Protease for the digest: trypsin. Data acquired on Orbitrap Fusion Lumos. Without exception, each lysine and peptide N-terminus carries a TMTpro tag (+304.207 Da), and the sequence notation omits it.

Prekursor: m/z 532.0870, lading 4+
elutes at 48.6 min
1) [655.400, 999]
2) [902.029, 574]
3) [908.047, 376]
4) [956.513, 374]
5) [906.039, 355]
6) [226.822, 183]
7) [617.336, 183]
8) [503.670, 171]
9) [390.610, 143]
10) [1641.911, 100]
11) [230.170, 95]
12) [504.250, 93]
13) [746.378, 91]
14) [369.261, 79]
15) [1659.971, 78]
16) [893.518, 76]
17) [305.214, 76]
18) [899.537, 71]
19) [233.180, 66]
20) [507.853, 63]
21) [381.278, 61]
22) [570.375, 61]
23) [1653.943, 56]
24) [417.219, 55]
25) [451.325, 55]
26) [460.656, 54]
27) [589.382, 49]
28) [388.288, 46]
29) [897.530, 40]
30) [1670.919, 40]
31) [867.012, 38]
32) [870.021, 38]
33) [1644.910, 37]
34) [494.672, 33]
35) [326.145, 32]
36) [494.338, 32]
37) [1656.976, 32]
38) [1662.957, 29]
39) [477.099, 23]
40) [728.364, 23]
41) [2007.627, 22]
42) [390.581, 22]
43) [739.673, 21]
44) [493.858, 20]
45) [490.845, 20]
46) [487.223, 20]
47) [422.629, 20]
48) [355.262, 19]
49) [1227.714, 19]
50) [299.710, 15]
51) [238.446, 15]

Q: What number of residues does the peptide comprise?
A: 11 residues in total.

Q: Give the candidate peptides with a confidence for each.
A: KKPLELSGGQR
Posterior probability: 99%
Competing matches: n/a

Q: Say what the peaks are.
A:
| m/z | ion |
|---|---|
| 417.219 | y4+ |
| 504.250 | y5+ |
| 617.336 | y6+ |
| 746.378 | y7+ |
| 956.513 | y9+ |
| 369.261 | b1++ |
| 390.610 | b2+++ |
| 460.656 | b4+++ |
| 503.670 | b5+++ |
| 570.375 | b7+++ |
| 589.382 | b8+++ |
| 487.223 | y5-NH3+ |
| 728.364 | y7-H2O+ |
| 305.214 | intact tag |

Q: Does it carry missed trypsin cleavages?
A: 1, on the C-terminal side of K1.